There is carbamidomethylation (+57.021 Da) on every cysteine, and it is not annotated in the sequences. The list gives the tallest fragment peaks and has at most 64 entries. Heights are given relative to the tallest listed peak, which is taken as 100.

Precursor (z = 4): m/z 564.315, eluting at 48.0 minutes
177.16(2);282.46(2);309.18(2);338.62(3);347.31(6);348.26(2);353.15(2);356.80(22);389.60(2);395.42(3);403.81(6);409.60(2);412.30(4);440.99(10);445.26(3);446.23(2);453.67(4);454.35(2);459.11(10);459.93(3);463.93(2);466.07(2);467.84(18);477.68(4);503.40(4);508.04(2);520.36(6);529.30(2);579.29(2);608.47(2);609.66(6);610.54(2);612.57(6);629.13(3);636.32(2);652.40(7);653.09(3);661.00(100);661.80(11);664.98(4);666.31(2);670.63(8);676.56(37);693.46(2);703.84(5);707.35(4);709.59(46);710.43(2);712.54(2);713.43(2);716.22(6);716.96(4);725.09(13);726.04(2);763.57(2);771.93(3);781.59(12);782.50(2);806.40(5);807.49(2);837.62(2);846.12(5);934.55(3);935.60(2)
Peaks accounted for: y6 (712.54) | y6 2+ (356.80) | y11 2+ (612.57) | y12 2+ (661.00) | y12 3+ (440.99) | y13 2+ (725.09) | y14 2+ (781.59) | y15 2+ (846.12) | y19 3+ (676.56) | y20 3+ (709.59) | b7 (693.46) | b8 (806.40) | b9 (934.55) | b9 2+ (467.84) | b12 2+ (608.47) | b13 2+ (664.98) | b15 2+ (771.93) | y19-H2O 3+ (670.63) | b8 13C (807.49) | b9 13C (935.60)
Assignment: KVAAGHELQPLAIVDQRPSS(-18.01)R [35%]; KVAAGHELQPLAIVDQRPS(-18.01)SR [35%]; KVAAGHELQPLAIVD(-18.01)QRPSSR [10%]
Positional isomers that this scan does not fully resolve.
Measured neutral mass: 2253.231 Da

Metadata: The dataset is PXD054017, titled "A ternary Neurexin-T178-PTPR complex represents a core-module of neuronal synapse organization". The study's record names Mus musculus and Rattus norvegicus. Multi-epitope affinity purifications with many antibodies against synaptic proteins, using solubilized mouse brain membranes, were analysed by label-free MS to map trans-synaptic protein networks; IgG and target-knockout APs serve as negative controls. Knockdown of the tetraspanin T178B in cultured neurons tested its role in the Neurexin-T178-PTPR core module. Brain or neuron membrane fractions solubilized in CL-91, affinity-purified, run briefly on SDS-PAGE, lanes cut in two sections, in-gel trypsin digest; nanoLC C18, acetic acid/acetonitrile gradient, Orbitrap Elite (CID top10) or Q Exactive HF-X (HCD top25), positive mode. Sample details: material: brain membrane fraction; treatment: affinity purification with anti-NXPH3; method: Orbitrap Elite, CID top10. Protease for the digest: trypsin. Ions fragmented via CID. MS2 resolution: low (0.5 m/z tolerance).